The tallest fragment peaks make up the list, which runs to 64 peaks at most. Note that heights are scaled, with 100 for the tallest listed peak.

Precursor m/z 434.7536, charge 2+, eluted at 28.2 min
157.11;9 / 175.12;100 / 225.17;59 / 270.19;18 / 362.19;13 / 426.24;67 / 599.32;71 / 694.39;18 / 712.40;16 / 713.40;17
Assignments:
| m/z | ion |
|---|---|
| 175.12 | y1 +R |
| 599.32 | y5 |
| 712.40 | y6 +L |
| 270.19 | b2 +RL |
| 694.39 | b6 |
| 157.11 | y1-H2O |
| 426.24 | p-NH3²⁺ |
Top hit: RLPPTER
Match probability: 0.99
Mods: none | Chemical formula: C37H65N13O11 | Precursor mass error: -0.0 ppm | Bonds covered: 3 of 6 | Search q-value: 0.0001 | Neutral mass: 867.493 Da | Order not fixed by the main ion series: P3-E6

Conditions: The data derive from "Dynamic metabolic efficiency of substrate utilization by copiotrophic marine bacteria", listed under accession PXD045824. Species in the dataset: Alteromonas macleodii and Ruegeria pomeroyi DSS-3. Recorded for this sample: strain: DSS-3; material: cells; medium: acetate. Cleaved with trypsin. The spectra were recorded on Orbitrap Fusion.